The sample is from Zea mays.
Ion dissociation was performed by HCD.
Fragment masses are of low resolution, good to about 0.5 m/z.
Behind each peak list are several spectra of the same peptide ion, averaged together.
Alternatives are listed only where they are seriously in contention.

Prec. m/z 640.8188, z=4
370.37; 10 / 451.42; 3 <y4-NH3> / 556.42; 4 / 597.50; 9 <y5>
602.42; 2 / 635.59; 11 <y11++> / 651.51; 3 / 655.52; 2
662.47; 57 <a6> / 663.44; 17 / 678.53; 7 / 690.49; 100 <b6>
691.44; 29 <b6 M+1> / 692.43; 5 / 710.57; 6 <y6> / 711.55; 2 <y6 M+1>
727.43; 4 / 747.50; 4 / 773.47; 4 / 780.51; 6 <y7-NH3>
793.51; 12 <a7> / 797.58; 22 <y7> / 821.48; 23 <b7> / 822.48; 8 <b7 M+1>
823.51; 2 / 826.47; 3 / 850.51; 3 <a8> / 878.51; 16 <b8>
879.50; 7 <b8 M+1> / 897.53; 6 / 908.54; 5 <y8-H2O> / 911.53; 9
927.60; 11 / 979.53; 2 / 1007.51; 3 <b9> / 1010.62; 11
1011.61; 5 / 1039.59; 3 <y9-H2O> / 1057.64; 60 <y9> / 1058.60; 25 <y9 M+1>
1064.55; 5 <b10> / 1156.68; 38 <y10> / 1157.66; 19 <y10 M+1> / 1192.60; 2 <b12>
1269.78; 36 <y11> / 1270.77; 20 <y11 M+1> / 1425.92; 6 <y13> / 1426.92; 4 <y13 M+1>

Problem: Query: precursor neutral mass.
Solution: The value is 2559.246 Da, the product of (m/z − 1.00728) and 4.

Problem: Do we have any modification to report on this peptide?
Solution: No, nothing to report.

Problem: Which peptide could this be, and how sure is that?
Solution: DRDGFVMGEGAGVLVMESLEHAIK
Reliability: very high

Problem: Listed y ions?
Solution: y5, y6, y7, y9, y10, y11 and y13.

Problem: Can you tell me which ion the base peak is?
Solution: Ion b6 is the peak at m/z 690.49: the first 6 residues (DRDGFV), charge 1+.

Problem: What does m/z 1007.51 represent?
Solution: Ion: b9. m/z: 1007.51. Corresponds to the first 9 residues (DRDGFVMGE), charge 1+.